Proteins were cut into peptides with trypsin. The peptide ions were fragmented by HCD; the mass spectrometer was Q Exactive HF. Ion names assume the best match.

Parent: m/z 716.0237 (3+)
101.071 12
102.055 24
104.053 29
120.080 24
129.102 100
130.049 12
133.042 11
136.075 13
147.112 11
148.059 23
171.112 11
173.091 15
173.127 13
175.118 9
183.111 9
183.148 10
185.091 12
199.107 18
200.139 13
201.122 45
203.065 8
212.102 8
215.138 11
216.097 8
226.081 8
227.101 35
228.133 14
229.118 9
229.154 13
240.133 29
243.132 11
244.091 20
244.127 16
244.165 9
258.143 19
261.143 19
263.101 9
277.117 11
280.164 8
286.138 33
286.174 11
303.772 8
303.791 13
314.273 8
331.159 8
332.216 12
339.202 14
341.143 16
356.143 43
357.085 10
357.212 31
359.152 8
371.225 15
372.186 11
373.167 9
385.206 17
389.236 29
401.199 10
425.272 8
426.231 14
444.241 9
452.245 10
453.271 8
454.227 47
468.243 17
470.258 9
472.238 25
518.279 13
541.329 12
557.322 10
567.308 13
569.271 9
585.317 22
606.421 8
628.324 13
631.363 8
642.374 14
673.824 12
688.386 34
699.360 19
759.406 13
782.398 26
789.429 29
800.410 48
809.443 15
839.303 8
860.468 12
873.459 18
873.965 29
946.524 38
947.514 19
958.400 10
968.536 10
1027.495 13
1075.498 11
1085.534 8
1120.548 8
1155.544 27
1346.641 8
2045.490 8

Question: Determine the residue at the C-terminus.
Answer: E = glutamate.

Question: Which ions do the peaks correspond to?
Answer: {"102.055": "E immonium", "104.053": "M immonium", "130.049": "y_1-H2O", "148.059": "y_1", "203.065": "b_2", "243.132": "y_2-H2O", "261.143": "y_2", "286.174": "internal IAT", "331.159": "b_3", "356.143": "internal PEE", "371.225": "y_3-H2O", "389.236": "y_3", "401.199": "internal TGLE", "470.258": "internal PSIAT", "518.279": "y_4", "567.308": "internal PSIATP", "569.271": "b_11-H2O++", "628.324": "b_6", "631.363": "y_5", "673.824": "y_12++", "688.386": "y_6", "699.360": "b_7", "782.398": "b_8-H2O", "789.429": "y_7", "800.410": "b_8", "860.468": "y_8", "1120.548": "y_10", "1155.544": "b_11", "1346.641": "y_12"}

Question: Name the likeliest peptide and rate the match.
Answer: DSKPSIATPEEMATGLEKLE
Certainty: very strong, 99%